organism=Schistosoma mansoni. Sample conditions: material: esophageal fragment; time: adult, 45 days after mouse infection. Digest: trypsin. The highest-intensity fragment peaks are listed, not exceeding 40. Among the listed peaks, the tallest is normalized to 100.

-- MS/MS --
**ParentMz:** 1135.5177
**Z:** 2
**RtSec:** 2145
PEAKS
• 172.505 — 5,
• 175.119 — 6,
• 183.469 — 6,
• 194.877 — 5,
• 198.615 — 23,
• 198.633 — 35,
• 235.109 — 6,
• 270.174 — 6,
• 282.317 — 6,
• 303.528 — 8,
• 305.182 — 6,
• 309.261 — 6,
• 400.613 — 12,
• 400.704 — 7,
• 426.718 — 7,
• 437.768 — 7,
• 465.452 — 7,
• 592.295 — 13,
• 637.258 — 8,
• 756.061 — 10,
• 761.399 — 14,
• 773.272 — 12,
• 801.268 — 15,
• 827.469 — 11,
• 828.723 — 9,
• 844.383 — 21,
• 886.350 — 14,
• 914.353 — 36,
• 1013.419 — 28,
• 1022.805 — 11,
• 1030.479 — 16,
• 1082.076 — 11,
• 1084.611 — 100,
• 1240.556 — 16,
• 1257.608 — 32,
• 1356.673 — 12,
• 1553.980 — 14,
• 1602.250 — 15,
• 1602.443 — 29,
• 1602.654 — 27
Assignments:
y3: 305.182
y6: 592.295
y8: 844.383
y10: 1030.479
y12: 1257.608
y13: 1356.673
b6: 801.268
b7: 914.353
b8: 1013.419
b10: 1240.556
a6: 773.272
a7: 886.350
Leading candidate: VEDC[Carbamidomethyl]C[Carbamidomethyl]HLVNISVHDGTESAK (probable, 90%)
Mods: carbamidomethylation on C4 and carbamidomethylation on C5
Elemental formula: C92H148N28O35S2
Share of listed intensity explained: 35%
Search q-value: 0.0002
Residues the ladder does not order: V1-H6, N9-I10, S11-V12, H13-D14, G15-E17, S18-K20